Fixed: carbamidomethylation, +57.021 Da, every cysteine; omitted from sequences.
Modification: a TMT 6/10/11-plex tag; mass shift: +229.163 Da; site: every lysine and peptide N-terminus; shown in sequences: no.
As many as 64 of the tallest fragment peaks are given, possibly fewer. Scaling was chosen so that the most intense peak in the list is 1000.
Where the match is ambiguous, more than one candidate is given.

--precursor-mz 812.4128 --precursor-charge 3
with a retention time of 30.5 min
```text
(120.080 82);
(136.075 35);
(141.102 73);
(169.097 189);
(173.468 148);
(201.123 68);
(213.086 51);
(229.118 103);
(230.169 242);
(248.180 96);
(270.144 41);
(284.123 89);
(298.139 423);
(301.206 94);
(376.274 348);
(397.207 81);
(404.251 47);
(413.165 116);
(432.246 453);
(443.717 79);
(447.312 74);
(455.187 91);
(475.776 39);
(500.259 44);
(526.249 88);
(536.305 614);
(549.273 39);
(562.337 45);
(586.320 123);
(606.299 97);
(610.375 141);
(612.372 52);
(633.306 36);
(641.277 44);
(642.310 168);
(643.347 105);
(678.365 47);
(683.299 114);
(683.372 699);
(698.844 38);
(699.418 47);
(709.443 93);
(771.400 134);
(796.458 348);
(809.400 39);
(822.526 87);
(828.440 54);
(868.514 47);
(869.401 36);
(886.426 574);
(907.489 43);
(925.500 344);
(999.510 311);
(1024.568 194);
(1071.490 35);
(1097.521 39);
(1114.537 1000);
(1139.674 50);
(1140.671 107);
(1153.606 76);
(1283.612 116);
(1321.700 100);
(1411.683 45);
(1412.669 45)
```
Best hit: AMPGGQDIDPAEVELFCK
How sure: 0.99
Modified residues: only the fixed ones
Formula: C101[13C]8H173N23[15N]2O33S2
Calculated mass: 2434.2278 Da
Intensity explained: 77%
Bonds covered: 15 of 17
From protein: NEDD8-activating enzyme E1 regulatory subunit (CTHT_0033830, G0S5W2)
Taxon: Chaetomium thermophilum
Observed mass: 2434.217 Da
Identified fragments: imm. F at 120.08; int(PA-CO) at 141.10; int(PA) at 169.10; int(DI-CO) at 201.12; int(DP) at 213.09; int(DI) at 229.12; tag ion at 230.17; int(DPA) at 284.12; int(PAE) at 298.14; b1 at 301.21; y1 at 376.27; int(IDPA) at 397.21; a2 at 404.25; int(DPAE) at 413.17; b2 at 432.25; int(PGGQD) at 455.19; int(PAEVE) at 526.25; y2 at 536.31; b4 at 586.32; b5 at 643.35; y3 at 683.37; b6 at 771.40; y4 at 796.46; b7-NH3 at 869.40; b7 at 886.43; y5-H2O at 907.49; y5 at 925.50; b8 at 999.51; y6 at 1024.57; b9 at 1114.54; y7 at 1153.61; y9 at 1321.70

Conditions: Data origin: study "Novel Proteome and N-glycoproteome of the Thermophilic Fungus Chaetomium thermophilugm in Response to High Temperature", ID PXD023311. The sample under study is from Thermochaetoides thermophila. Sample details: strain: CGMCC 3.17990; material: mycelium; medium: CCM medium; time: 3 days growth; temperature: 30, 50 and 55 °C mixed in one TMT set; fraction: 11. Enzyme used for proteolysis: trypsin. Note that the data were acquired on Q Exactive Plus with HCD fragmentation.